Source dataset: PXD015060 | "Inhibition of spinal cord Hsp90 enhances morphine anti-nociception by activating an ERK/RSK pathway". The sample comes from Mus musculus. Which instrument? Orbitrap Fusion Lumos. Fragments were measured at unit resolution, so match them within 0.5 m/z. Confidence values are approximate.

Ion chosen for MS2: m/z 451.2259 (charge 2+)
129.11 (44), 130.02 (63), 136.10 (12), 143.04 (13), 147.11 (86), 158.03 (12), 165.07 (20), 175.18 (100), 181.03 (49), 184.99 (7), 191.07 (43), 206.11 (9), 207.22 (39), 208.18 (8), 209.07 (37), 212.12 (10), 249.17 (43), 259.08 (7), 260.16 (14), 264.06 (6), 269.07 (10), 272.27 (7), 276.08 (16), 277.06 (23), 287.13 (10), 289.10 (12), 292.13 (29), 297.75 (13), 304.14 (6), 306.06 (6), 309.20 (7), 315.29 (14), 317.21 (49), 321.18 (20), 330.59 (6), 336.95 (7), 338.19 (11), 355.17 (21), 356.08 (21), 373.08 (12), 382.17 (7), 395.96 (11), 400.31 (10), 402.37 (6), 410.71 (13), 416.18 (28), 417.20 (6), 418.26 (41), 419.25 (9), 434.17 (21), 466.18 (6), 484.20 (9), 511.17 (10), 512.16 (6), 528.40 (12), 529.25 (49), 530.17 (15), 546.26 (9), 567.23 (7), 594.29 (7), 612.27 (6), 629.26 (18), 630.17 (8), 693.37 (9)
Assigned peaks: y(1) (147.11); y(3) (317.21); a(2) (181.03); y(1)-H2O (129.11); b(2)-H2O (191.07); y(4) (418.26); b(2) (209.07); b(3) (356.08); y(2) (260.16); b(3)-H2O or y(6)-H2O(2+) (338.19); y(6) (693.37); y(5) (546.26); y(4) isotope (419.25); b(4) (484.20); b(5)-H2O (567.23); b(4)-H2O (466.18)
Call: [-18.0106]-EPM[+15.9949]QTGIK
Confidence: 99%
Modifications: dehydration on the N-terminus and oxidation on M3; Calculated monoisotopic mass: 900.4375 Da; Precursor mass error: -0.3 ppm; Share of listed intensity explained: 36%; Cleavages seen: 6 of 7; Protein: ATP synthase F(1) complex subunit alpha, mitochondrial (Atp5f1a, Q03265); Organism: Mus musculus